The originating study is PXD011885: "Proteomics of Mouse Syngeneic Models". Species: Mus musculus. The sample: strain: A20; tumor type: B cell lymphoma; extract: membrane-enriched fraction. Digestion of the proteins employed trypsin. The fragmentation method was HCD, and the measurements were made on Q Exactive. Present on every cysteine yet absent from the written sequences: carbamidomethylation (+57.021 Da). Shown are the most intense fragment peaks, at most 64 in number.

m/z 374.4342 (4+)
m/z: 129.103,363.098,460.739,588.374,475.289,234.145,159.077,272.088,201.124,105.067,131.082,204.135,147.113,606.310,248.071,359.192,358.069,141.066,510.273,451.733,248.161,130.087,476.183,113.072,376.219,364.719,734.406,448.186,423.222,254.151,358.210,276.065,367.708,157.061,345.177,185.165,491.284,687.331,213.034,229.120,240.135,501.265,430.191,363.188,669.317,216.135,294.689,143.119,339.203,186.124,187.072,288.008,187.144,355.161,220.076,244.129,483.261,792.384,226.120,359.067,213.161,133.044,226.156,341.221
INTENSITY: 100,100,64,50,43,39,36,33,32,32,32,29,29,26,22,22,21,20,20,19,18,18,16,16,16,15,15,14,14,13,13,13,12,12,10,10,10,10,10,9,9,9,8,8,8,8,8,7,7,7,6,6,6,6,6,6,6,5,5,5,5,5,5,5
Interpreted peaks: 147.113 is y1 +K, 234.145 is y2 +S, 363.188 is y3 +E, 491.284 is y4 +K, 606.310 is y5 +D, 734.406 is y6 +K, 367.708 is y6++, 460.739 is y8++ +GE, 510.273 is y9++ +V, 248.071 is b2 +SC, 363.098 is b3 +D, 476.183 is b4 +L, 129.103 is y1-H2O, 130.087 is y1-NH3, 216.135 is y2-H2O, 345.177 is y3-H2O, 359.192 is y6-NH3++, 423.222 is y7-H2O++, 451.733 is y8-H2O++, 501.265 is y9-H2O++, 220.076 is a2, 448.186 is a4, 430.191 is internal GEKD, 133.044 is immonium C(cam)
Peptide: SCDLVGEKDKESK
Posterior probability: 99%
Next best: n/a
Mods: only the fixed ones | Chemical formula: C60H103N17O25S | Monoisotopic mass: 1493.7032 Da | Explained intensity: 50% | Bonds covered: 10 of 12 | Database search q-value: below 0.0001 | Source protein: Cation-dependent mannose-6-phosphate receptor (M6pr, P24668) | Taxon: Mus musculus | Observed mass: 1493.708 Da